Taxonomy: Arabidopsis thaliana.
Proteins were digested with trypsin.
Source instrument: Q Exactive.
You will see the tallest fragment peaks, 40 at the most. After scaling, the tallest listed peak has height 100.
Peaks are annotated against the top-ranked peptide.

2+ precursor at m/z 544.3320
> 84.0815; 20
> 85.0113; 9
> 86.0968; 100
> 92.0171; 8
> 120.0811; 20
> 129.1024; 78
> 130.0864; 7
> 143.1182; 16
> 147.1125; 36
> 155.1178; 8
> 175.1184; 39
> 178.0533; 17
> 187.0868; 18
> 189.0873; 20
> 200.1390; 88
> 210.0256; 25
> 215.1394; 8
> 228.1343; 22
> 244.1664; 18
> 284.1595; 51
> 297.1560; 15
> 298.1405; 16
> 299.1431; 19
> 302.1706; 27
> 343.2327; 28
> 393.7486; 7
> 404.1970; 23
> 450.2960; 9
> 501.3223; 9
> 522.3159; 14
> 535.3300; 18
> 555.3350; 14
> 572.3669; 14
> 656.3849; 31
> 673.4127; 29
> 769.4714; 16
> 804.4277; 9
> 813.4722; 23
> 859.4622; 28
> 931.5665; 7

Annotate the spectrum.
- 175.1184: y1 +R
- 501.3223: y4 +IGR
- 572.3669: y5 +A
- 673.4127: y6 +T
- 393.7486: y7²⁺ +L
- 450.2960: y8²⁺ +L
- 189.0873: b2 +ST
- 302.1706: b3 +L
- 555.3350: y5-NH3
- 656.3849: y6-NH3
- 769.4714: y7-NH3
- 284.1595: b3-H2O
- 535.3300: precursor-H2O²⁺
- 86.0968: imm. L/I

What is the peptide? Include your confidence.
#1 STLLTAIGRR | high, 99%

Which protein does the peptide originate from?
ABC transporter F family member 1 (ABCF1, Q9FJH6), residues 108 to 117.

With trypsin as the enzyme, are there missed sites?
The sequence shows 1: after R9.

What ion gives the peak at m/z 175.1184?
The peak at m/z 175.1184 is the ion y1, which here means the last residue (R), charge 1+.

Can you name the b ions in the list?
b2 and b3.